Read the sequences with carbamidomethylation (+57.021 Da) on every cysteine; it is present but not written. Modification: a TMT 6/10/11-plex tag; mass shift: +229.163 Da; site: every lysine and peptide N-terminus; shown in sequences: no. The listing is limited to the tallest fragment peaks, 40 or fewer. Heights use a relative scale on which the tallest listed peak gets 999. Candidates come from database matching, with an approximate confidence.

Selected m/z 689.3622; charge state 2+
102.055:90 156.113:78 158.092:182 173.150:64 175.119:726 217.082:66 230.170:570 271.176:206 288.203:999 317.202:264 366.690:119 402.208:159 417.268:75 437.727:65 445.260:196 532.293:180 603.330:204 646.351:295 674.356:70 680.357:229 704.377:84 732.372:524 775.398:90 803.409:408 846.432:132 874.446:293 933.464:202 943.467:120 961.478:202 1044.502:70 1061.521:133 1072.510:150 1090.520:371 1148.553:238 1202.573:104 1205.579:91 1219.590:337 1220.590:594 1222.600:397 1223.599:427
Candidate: SQSAEAASELR (0.99)
PTMs: only the fixed ones
Share of listed intensity explained: 72%
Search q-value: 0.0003
Stretches of unproven order: none
Peak identities: 175.119 = y1 +R; 288.203 = y2 +L; 646.351 = y6; 775.398 = y7 +E; 846.432 = y8 +A; 933.464 = y9 +S; 1061.521 = y10 +Q; 317.202 = b1 +S; 445.260 = b2 +Q; 532.293 = b3 +S; 603.330 = b4 +A; 732.372 = b5 +E; 803.409 = b6 +A; 874.446 = b7 +A; 961.478 = b8 +S; 1090.520 = b9 +E; 158.092 = y1-17; 271.176 = y2-17; 1044.502 = y10-17; 943.467 = b8-18; 1072.510 = b9-18; 417.268 = a2; 704.377 = a5; 680.357 = precursor-18^2; 217.082 = SE internal; 102.055 = immonium E; 230.170 = cleaved tag

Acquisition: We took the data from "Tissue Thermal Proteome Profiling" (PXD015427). The sample was obtained from Rattus norvegicus. The digest was prepared with trypsin. Acquired on Q Exactive with HCD.